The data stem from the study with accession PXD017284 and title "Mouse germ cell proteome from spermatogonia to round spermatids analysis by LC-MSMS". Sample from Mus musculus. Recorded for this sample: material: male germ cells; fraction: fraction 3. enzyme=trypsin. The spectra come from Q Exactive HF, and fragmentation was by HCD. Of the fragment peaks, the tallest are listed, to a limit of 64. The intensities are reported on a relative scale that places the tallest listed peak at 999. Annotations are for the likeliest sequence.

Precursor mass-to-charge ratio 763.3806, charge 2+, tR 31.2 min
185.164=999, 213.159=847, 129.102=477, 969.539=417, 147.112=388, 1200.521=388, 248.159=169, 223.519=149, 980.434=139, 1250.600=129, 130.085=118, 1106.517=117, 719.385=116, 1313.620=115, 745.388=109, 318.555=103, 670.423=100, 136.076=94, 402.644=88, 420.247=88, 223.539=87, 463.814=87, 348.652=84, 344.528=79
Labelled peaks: 147.112 y1 | 248.159 y2 | 420.247 y4 | 980.434 y9 | 1200.521 y11 | 213.159 b2 | 1106.517 b10 | 129.102 y1-H2O | 130.085 y1-NH3 | 185.164 a2 | 136.076 imm Y
Peptide call: IVIGYQSHADTATK with a sodium ion in place of a proton (+21.982 Da) (unlocalised), 40%; or another sequence or form, 60%
Observed mass: 1524.747 Da